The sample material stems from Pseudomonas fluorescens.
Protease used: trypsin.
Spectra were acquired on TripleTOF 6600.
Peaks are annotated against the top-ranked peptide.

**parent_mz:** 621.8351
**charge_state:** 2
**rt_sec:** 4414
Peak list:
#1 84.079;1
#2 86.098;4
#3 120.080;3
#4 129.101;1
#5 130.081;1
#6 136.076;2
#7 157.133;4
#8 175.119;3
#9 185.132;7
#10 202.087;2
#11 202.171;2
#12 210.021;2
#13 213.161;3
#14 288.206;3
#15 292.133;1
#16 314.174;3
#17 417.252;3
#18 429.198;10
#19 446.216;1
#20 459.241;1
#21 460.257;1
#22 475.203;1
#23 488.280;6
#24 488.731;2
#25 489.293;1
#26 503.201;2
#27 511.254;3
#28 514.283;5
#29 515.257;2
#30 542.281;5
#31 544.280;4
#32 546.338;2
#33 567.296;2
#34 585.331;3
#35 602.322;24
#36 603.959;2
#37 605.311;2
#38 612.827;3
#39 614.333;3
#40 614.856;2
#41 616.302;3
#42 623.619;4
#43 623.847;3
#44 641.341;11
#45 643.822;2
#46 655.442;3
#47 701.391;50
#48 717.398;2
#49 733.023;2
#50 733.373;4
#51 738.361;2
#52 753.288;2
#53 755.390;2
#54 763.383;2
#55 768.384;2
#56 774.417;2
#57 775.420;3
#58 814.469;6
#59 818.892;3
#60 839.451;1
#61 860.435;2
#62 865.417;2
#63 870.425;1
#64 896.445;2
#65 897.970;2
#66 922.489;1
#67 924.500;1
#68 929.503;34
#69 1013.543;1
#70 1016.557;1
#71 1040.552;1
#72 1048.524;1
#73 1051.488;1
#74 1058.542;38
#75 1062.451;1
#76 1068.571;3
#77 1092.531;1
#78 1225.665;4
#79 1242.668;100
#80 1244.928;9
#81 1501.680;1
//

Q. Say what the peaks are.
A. 86.10 is immonium L/I; 157.13 is a2; 175.12 is y1; 185.13 is b2; 213.16 is internal-IV; 288.21 is y2; 314.17 is b3; 417.25 is y3; 429.20 is b4; 488.28 is y4; 514.28 is a5; 542.28 is b5; 602.32 is y5; 612.83 is p-H2O 2+; 641.34 is b6; 701.39 is y6; 738.36 is b7-NH3; 755.39 is b7; 814.47 is y7; 929.50 is y8; 1040.55 is y9-H2O; 1058.54 is y9; 1068.57 is b10; 1242.67 is p

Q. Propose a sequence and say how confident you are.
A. ALEDIVNAEIR (prob. 0.99)

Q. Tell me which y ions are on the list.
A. y1, y2, y3, y4, y5, y6, y7, y8 and y9.

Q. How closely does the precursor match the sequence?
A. The calculated value is m/z 621.8381, and the resulting error is -4.8 ppm.